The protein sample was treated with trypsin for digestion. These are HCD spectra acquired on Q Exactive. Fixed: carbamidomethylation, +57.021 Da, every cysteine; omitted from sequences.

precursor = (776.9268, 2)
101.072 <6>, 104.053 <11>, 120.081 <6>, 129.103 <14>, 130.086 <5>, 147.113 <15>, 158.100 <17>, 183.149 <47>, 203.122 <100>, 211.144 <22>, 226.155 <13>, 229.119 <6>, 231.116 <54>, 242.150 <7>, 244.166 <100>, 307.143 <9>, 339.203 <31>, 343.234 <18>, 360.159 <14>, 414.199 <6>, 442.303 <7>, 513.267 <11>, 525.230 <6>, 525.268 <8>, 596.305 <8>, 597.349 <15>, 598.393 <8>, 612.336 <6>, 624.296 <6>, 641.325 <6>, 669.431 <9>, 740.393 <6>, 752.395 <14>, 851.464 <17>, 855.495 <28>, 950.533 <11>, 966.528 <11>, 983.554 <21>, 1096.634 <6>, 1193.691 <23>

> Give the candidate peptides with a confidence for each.
MVEPIQGEAGVVVPK
Probability correct: 99%

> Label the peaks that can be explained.
101.072 imm Q, 104.053 imm M, 129.103 y(1)-H2O, 130.086 y(1)-NH3, 147.113 y(1), 183.149 internal PI-CO, 203.122 a(2), 211.144 internal PI, 226.155 y(2)-H2O, 229.119 internal VE, 231.116 b(2), 242.150 internal IQ, 244.166 y(2), 339.203 internal PIQ, 343.234 y(3), 360.159 b(3), 442.303 y(4), 525.268 internal PIQGE, 596.305 internal PIQGEA, 597.349 y(12)++, 598.393 y(6), 669.431 y(7), 855.495 y(9), 966.528 y(10)-NH3, 983.554 y(10), 1096.634 y(11), 1193.691 y(12)

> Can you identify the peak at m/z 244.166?
That peak, m/z 244.166, is y(2): the last 2 residues (PK), charge 1+.

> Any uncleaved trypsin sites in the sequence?
No missed cleavages.

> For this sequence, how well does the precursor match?
The theoretical value, m/z 776.9238, yields a relative error of +3.8 ppm.

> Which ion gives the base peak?
That peak, m/z 203.122, is a(2): the first 2 residues (MV), charge 1+, minus CO.